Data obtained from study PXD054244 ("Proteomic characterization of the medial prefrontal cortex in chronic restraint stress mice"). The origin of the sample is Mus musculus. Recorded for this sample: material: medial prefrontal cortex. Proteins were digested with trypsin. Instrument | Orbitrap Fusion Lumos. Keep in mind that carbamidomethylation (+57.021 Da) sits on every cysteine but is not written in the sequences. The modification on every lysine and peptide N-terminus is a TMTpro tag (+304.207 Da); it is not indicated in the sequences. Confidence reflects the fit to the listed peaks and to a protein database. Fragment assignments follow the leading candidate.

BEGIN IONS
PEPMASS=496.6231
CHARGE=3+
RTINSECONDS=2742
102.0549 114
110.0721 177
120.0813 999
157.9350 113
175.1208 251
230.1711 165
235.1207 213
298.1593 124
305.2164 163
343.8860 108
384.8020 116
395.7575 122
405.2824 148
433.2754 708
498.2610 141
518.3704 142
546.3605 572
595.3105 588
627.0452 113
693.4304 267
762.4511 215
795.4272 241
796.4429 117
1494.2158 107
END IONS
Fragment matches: 175.1208 y1 +R | 498.2610 y3 +HW | 595.3105 y4 +P | 298.1593 y4++ | 795.4272 y6 +SL | 433.2754 b1 +Q | 546.3605 b2 +L | 693.4304 b3 +F | 762.4511 b4-H2O | 405.2824 a1 | 518.3704 a2 | 235.1207 internal-PH | 110.0721 imm(H) | 120.0813 imm(F) | 305.2164 whole tag
Peptide call: QLFSLPHWR (secure)
Modified residues: only the fixed ones
Chemical formula: C65[13C]7H107N17[15N]2O15
Mass error: +7.1 ppm
Backbone bonds with an ion: 6 of 8
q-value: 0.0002
Protein match: Exostosin-like 3 (Extl3, Q9WVL6)
Protein positions: 259-267
Organism: Mus musculus
Measured neutral mass: 1486.847 Da